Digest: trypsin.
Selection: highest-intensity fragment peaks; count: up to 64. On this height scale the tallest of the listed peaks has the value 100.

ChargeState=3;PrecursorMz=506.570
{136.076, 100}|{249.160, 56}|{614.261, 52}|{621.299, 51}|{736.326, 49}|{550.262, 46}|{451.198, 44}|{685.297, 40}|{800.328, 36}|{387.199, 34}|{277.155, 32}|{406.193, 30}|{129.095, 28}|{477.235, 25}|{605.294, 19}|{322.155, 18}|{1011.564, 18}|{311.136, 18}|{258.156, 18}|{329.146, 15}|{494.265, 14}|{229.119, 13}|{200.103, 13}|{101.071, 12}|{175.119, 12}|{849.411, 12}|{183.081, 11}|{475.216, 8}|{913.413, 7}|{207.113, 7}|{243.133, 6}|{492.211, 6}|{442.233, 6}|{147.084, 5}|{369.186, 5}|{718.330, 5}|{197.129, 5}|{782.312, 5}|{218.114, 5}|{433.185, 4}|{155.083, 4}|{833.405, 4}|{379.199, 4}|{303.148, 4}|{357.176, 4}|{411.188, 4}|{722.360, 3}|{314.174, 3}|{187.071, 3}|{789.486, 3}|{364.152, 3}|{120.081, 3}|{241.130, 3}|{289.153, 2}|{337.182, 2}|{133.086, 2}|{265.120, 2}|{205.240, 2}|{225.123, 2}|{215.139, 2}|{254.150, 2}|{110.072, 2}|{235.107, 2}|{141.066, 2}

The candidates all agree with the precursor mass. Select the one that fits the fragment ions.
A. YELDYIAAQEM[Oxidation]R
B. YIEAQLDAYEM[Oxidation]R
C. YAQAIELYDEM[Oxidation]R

Choose B, YIEAQLDAYEM[Oxidation]R. Matched b and y fragment ions: 4 for A, 12 for B and 4 for C.

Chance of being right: 0.99
Peaks accounted for:
y1 175.119
y2 322.155
y3 451.198
y4 614.261
y5 685.297
y6 800.328
y7 913.413
b2 277.155
b3 406.193
b4 477.235
b5 605.294
b7 833.405
y2-CH4SO 258.156
y3-CH4SO 387.199
y3-H2O 433.185
y4-CH4SO 550.262
y5-CH4SO 621.299
y6-CH4SO 736.326
y6-H2O 782.312
y7-CH4SO 849.411
a2 249.160
int. DA 187.071
int. AQ 200.103
int. AY-CO 207.113
int. IE-CO 215.139
int. IE-H2O 225.123
int. LD 229.119
int. AY 235.107
int. IE 243.133
int. EAQ-H2O 311.136
int. IEA 314.174
int. EAQ 329.146
int. QLD 357.176
int. AYE 364.152
int. IEAQ 442.233
immonium Q 101.071
immonium Y 136.076